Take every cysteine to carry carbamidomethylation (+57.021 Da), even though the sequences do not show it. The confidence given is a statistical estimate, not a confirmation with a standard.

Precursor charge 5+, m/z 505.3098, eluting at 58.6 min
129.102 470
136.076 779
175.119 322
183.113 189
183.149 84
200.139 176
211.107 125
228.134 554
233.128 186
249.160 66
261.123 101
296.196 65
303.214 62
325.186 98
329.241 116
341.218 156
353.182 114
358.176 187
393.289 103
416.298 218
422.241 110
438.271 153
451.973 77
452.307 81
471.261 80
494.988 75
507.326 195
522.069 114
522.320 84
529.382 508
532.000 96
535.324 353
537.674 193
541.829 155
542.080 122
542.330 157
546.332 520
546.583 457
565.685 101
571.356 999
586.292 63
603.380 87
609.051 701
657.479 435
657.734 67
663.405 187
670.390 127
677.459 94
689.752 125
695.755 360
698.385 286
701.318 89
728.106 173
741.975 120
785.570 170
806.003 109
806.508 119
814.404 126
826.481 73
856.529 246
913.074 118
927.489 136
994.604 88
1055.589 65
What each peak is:
- y1, 175.119
- y2, 303.214
- y3, 416.298
- y4, 529.382
- y5, 657.479
- y5(2+), 329.241
- y6, 785.570
- y6(2+), 393.289
- y11(2+), 677.459
- y11(3+), 451.973
- y12(2+), 741.975
- y12(3+), 494.988
- y13(2+), 806.003
- y13(3+), 537.674
- y14(2+), 856.529
- y14(3+), 571.356
- y15(2+), 913.074
- y15(3+), 609.051
- y16(2+), 994.604
- y16(3+), 663.405
- y17(3+), 695.755
- y18(3+), 728.106
- b2, 228.134
- b3, 341.218
- b4, 438.271
- b5, 535.324
- b6, 698.385
- b2-NH3, 211.107
- a2, 200.139
- a5, 507.326
- a6, 670.390
- int. PY-CO, 233.128
- int. PY, 261.123
- int. NLP, 325.186
- int. PPY, 358.176
- int. NLPP, 422.241
- int. LPPY, 471.261
- imm(Y), 136.076
- y11(3+)+i, 452.307
- y13(2+)+i, 806.508
Top hit: LNLPPYLTQEARDLLKKLLKR [firm, 99%]
Modified residues: none
Chemical formula: C116H200N32O30
Calculated mass: 2521.5108 Da
Matched intensity: 72%
Bond coverage: 15 of 20
Protein: Ribosomal protein S6 kinase beta-1 (RPS6KB1, P23443)
Location: 310-330
Precursor neutral mass: 2521.513 Da
Stretches of unproven order: L1-N2, A11-L15

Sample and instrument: Source organism: Homo sapiens. Digestion was done with trypsin. Ion dissociation was performed by HCD.